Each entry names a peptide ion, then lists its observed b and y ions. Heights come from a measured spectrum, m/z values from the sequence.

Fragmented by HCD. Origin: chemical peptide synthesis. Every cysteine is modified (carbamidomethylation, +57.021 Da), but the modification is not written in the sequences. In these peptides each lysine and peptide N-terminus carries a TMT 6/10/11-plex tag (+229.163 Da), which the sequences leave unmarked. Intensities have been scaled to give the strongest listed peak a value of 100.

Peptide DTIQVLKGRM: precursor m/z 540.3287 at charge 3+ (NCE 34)
```text
150.058 [17] <y1>
306.159 [7] <y2>
345.197 [100] <b1>
360.723 [9] <y4^2+>
363.181 [26] <y3>
417.265 [21] <y5^2+>
446.245 [76] <b2>
466.799 [21] <y6^2+>
530.829 [26] <y7^2+>
559.329 [84] <b3>
587.371 [24] <y8^2+>
628.903 [55] <b7^2+>
637.894 [83] <y9^2+>
657.413 [24] <b8^2+>
687.387 [64] <b4>
720.439 [7] <y4>
786.456 [28] <b5>
833.523 [12] <y5>
932.591 [7] <y6>
1060.650 [7] <y7>
```

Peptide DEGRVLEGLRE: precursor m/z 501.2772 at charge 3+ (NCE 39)
```text
148.060 [10] <y1>
304.162 [5] <y2>
344.185 [50] <b4^2+>
345.197 [46] <b1>
393.719 [7] <b5^2+>
417.246 [3] <y3>
474.267 [73] <y4>
486.285 [3] <y8^2+>
514.796 [100] <y9^2+>
531.261 [19] <b3>
543.293 [66] <b8^2+>
579.317 [50] <y10^2+>
599.835 [23] <b9^2+>
603.310 [40] <y5>
716.394 [33] <y6>
815.462 [19] <y7>
1085.579 [2] <b8>
```

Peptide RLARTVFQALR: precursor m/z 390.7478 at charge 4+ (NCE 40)
```text
175.119 [100] <y1>
193.639 [14] <b1^2+>
242.836 [12] <b4^3+>
276.519 [8] <b5^3+>
285.700 [5] <b3^2+>
288.203 [33] <y2>
309.541 [7] <b6^3+>
358.564 [7] <b7^3+>
359.240 [52] <y3>
363.750 [5] <b4^2+>
401.250 [18] <b8^3+>
414.274 [7] <b5^2+>
463.809 [7] <b6^2+>
487.299 [42] <y4>
531.314 [4] <y9^2+>
537.343 [22] <b7^2+>
570.393 [4] <b3>
587.856 [17] <y10^2+>
601.372 [17] <b8^2+>
634.367 [20] <y5>
733.436 [6] <y6>
```

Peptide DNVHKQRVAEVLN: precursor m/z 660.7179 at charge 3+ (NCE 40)
```text
133.061 [100] <y1>
246.145 [19] <y2>
345.197 [76] <b1>
348.187 [8] <b4^2+>
459.240 [34] <b2>
526.816 [24] <b5^2+>
558.308 [41] <b3>
590.846 [19] <b6^2+>
668.896 [8] <b7^2+>
695.367 [17] <b4>
718.430 [8] <b8^2+>
753.949 [15] <b9^2+>
818.478 [88] <y12^2+>
868.004 [20] <b11^2+>
924.546 [5] <b12^2+>
```

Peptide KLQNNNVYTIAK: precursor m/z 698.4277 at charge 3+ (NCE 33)
```text
294.218 [2] <b1^2+>
350.760 [2] <b2^2+>
376.276 [18] <y1>
414.789 [7] <b3^2+>
447.313 [40] <y2>
471.810 [8] <b4^2+>
528.832 [19] <b5^2+>
560.397 [23] <y3>
585.853 [100] <b6^2+>
587.428 [3] <b1>
635.388 [85] <b7^2+>
661.445 [42] <y4>
700.512 [2] <b2>
716.919 [33] <b8^2+>
767.443 [19] <b9^2+>
823.985 [4] <b10^2+>
824.508 [50] <y5>
828.571 [2] <b3>
859.504 [2] <b11^2+>
923.576 [7] <y6>
942.614 [2] <b4>
1037.619 [2] <y7>
1056.657 [2] <b5>
1151.662 [1] <y8>
1170.700 [3] <b6>
1269.768 [2] <b7>
```

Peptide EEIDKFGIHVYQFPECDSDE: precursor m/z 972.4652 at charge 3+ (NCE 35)
```text
148.060 [4] <y1>
263.087 [5] <y2>
350.119 [2] <y3>
359.213 [3] <b1>
488.255 [5] <b2>
537.316 [2] <b5^2+>
601.339 [2] <b3>
610.850 [3] <b6^2+>
625.177 [6] <y5>
639.361 [22] <b7^2+>
695.903 [46] <b8^2+>
716.366 [15] <b4>
764.432 [100] <b9^2+>
813.966 [37] <b10^2+>
851.272 [26] <y7>
895.498 [27] <b11^2+>
959.527 [38] <b12^2+>
998.341 [7] <y8>
1033.062 [9] <b13^2+>
1073.624 [2] <b5>
1146.109 [2] <b15^2+>
1220.693 [2] <b6>
1277.714 [5] <b7>
1390.798 [7] <b8>
1527.857 [1] <b9>
```

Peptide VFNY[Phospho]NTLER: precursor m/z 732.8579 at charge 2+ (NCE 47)
```text
175.119 [100] <y1>
304.162 [20] <y2>
329.239 [65] <b1>
417.246 [13] <y3>
476.307 [33] <b2>
518.293 [8] <y4>
590.350 [50] <b3>
632.336 [4] <y5>
833.380 [9] <b4>
875.366 [2] <y6>
947.423 [7] <b5>
989.409 [2] <y7>
1136.477 [3] <y8>
```

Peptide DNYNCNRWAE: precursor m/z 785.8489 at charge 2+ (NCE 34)
```text
148.060 [12] <y1>
219.098 [15] <y2>
345.197 [100] <b1>
405.177 [8] <y3>
459.240 [51] <b2>
561.278 [19] <y4>
583.764 [97] <b7^2+>
622.303 [50] <b3>
675.321 [14] <y5>
676.804 [25] <b8^2+>
712.322 [25] <b9^2+>
736.346 [52] <b4>
835.352 [15] <y6>
896.377 [21] <b5>
949.394 [17] <y7>
1010.420 [21] <b6>
1112.458 [11] <y8>
1226.501 [67] <y9>
```